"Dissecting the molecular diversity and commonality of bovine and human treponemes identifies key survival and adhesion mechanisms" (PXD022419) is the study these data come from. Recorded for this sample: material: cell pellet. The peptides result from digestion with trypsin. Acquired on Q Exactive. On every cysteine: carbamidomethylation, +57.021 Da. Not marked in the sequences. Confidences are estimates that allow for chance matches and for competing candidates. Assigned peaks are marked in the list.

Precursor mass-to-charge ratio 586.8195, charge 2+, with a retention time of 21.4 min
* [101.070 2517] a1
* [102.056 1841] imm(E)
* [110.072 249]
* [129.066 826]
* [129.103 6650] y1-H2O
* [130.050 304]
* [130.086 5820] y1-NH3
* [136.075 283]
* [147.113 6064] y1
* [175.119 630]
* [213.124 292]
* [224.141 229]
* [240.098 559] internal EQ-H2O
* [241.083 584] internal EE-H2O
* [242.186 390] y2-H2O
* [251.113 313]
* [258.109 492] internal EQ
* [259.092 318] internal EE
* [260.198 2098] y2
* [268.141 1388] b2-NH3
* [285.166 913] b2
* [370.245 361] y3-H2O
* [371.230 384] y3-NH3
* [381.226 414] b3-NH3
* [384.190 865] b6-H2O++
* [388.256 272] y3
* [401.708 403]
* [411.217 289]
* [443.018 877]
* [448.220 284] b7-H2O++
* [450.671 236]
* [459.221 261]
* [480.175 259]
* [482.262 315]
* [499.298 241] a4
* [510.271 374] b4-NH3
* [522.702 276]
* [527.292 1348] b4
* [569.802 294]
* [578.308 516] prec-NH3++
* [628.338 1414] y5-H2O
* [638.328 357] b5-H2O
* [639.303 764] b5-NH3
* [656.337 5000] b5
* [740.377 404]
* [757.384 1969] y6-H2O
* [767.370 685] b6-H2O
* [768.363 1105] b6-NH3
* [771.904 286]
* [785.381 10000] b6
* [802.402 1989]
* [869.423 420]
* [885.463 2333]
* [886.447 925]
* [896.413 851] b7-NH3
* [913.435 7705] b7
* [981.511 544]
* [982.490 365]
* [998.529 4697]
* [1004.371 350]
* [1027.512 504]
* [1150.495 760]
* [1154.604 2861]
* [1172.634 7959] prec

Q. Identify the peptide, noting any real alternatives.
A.
1. QRIEEEQLK (near certain)

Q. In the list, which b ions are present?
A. b2, b4, b5, b6 and b7.